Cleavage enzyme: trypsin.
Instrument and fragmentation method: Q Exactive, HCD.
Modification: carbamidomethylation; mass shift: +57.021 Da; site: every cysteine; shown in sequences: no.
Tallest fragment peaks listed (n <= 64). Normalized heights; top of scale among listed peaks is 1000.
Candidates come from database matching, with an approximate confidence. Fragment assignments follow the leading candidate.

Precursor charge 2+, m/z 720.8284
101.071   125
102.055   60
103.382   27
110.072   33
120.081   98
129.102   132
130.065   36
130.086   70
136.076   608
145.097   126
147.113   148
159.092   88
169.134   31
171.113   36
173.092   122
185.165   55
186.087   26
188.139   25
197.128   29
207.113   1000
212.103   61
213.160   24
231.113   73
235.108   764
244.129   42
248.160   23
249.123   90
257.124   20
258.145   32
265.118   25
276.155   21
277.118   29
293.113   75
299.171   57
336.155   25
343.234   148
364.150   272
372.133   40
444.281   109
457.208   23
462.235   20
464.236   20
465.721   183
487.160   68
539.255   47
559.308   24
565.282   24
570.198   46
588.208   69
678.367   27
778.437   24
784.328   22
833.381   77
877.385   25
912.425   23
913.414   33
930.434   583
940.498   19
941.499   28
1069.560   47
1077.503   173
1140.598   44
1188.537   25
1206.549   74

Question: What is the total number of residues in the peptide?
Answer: The peptide is 12 residues long.

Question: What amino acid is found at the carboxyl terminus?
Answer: K, that is, lysine.

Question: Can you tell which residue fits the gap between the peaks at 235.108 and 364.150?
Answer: Peak-to-peak difference 129.042; matches glutamate (E), residue mass 129.043.

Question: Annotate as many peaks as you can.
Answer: 207.113 (a2); 235.108 (b2); 136.076 (imm. Y); 930.434 (y8); 364.150 (b3); 465.721 (y8^2); 1077.503 (y9); 343.234 (y3); 147.113 (y1); 129.102 (y1-H2O); 444.281 (y4); 120.081 (imm. F); 249.123 (internal EF-CO); 833.381 (y7); 293.113 (internal YE); 1206.549 (y10); 130.086 (y1-NH3); 588.208 (internal PNCDT); 487.160 (internal PNCD); 212.103 (internal PN); 102.055 (imm. E); 539.255 (y9^2); 372.133 (internal PNC); 913.414 (y8-NH3); 169.134 (internal PV-CO); 197.128 (internal PV); 277.118 (internal EF); 265.118 (internal YE-CO); 1188.537 (y10-H2O); 336.155 (a3); 559.308 (y5); 912.425 (y8-H2O); 457.208 (y8-NH3^2)

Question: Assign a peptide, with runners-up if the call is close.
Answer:
1) AYEFPNCDTPVK	very strong
Probably mixed in: LGQAGAYVLTSETK (2+), giving 171.113 (b2); 248.160 (y2); 299.171 (b3); 464.236 (y4); 565.282 (y5); 678.367 (y6); 940.498 (y8)